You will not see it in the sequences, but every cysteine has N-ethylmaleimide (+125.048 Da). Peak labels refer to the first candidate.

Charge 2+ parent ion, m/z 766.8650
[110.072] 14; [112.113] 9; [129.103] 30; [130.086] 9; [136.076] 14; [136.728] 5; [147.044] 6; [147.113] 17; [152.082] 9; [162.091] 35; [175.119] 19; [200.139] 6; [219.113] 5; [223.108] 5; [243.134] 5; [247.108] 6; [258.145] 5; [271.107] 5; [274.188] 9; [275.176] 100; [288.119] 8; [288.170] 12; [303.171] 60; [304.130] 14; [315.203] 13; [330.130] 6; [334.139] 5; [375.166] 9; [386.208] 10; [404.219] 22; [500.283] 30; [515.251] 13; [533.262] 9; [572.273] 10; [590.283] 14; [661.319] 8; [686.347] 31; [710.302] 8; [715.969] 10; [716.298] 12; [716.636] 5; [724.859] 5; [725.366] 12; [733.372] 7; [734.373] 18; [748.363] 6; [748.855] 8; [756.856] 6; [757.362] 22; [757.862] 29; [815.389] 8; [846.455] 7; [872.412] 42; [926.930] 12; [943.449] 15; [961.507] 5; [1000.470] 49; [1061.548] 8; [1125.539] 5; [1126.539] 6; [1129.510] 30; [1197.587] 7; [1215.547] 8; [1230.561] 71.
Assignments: 175.12 -> y1, 274.19 -> y2, 500.28 -> y4, 686.35 -> y6, 815.39 -> y7, 872.41 -> y8, 943.45 -> y9, 1000.47 -> y10, 1129.51 -> y11, 1230.56 -> y12, 303.17 -> b2, 404.22 -> b3, 533.26 -> b4, 590.28 -> b5, 661.32 -> b6, 386.21 -> b3-H2O, 515.25 -> b4-H2O, 572.27 -> b5-H2O, 112.11 -> a1, 275.18 -> a2, 757.86 -> precursor-H2O 2+, 288.12 -> int(TEG), 136.08 -> immonium Y
First choice: (+26.02)-IYTEGAGEGEPEVR, 0.80
Neutral mass: 1531.715 Da

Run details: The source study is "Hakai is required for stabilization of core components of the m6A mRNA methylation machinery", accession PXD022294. The sample was prepared from Drosophila melanogaster. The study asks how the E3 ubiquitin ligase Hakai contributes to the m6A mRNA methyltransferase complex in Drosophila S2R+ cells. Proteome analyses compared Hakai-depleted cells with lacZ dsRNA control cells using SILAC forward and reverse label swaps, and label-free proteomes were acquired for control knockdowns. The sample: strain: S2R+; material: cells; genotype: control knockdown (lacZ dsRNA). Proteins were proteolysed with trypsin. The instrument in this experiment was Q Exactive Plus; ions were fragmented by HCD.